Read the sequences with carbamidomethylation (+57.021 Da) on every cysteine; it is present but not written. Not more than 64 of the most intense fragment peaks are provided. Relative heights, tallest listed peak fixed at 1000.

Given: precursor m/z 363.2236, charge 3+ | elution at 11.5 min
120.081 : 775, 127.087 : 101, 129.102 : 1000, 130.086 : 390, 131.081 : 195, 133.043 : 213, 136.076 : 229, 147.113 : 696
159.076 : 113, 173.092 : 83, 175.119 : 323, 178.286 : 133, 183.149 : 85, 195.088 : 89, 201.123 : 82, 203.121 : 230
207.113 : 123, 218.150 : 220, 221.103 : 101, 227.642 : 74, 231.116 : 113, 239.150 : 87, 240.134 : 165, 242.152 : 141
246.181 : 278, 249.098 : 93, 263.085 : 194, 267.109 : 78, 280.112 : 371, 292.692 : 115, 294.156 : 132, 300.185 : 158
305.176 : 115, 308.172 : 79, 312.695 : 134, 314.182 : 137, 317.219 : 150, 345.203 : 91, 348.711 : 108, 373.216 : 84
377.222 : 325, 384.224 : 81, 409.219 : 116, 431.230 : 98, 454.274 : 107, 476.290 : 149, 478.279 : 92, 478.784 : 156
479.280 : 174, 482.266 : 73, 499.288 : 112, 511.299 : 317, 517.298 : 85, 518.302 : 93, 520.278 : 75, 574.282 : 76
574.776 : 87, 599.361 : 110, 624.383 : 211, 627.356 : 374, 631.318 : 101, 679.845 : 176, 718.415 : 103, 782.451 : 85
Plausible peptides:
1. LQKELVMVK (0.99)
Formula: C49H90N12O13S
Calculated mass: 1086.6471 Da
Share of listed intensity explained: 31%
Bond coverage: 7 of 8
Protein: DNA ligase 3 (Lig3, P97386)
Protein's organism: Mus musculus
Residues the ladder does not order: L1-Q2
Ion assignments:
129.102: y1-H2O
130.086: y1-NH3
147.113: y1
242.152: b2
246.181: y2
377.222: y3
476.290: y4
478.784: y8-H2O 2+
479.280: y8-NH3 2+
482.266: b4-NH3
499.288: b4
718.415: y6

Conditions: The sample derives from Mus musculus. Conditions of this sample: material: chromatoid body from testis; genotype: Smg6 germ-cell conditional knockout (Ngn3-Cre); extract: DDX4 immunoprecipitation (chromatoid body isolation). Digestion enzyme: trypsin. Recorded with HCD fragmentation (instrument: LTQ Orbitrap Elite).